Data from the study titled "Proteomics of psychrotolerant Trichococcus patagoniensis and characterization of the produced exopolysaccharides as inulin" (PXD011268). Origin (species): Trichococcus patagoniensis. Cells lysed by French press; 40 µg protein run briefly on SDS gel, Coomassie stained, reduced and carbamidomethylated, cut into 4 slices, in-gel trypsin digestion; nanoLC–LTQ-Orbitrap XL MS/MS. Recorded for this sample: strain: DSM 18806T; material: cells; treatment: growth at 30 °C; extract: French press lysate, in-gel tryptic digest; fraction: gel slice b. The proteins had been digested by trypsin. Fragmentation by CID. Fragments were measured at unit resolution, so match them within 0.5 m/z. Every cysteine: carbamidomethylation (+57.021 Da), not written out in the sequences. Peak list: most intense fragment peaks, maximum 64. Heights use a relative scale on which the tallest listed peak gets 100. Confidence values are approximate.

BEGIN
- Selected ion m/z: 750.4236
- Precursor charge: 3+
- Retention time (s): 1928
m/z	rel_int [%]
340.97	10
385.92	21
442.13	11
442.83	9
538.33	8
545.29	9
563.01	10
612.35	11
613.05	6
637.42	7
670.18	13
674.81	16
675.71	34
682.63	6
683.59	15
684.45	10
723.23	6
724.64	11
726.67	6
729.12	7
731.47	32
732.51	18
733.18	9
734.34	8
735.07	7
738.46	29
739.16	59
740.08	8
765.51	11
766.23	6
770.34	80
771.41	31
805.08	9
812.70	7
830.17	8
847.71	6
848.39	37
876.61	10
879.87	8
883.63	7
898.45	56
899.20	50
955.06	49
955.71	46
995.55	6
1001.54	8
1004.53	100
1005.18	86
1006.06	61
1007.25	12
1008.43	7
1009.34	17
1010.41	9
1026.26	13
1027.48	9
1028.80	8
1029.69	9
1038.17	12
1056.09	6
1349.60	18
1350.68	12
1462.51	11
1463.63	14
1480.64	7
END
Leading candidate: QIVLTSDRLPNEIPKLQER [near certain]
Chemical formula: C98H169N29O31 | Theoretical neutral mass: 2248.2539 Da | Backbone bonds with an ion: 9 of 18 | Order not fixed by the main ion series: Q1-I2, S6-L9, P10-E12, P14-K15, L16-E18
Identified fragments: 545.29 is y4; 770.34 is y6; 385.92 is y6^2+; 883.63 is y7; 612.35 is y10^2+; 848.39 is y14^2+; 898.45 is y15^2+; 955.06 is y16^2+; 1004.53 is y17^2+; 670.18 is y17^3+; 1038.17 is b18^2+; 538.33 is b5-NH3; 674.81 is b12-H2O^2+; 731.47 is b13-H2O^2+; 771.41 is y6 13C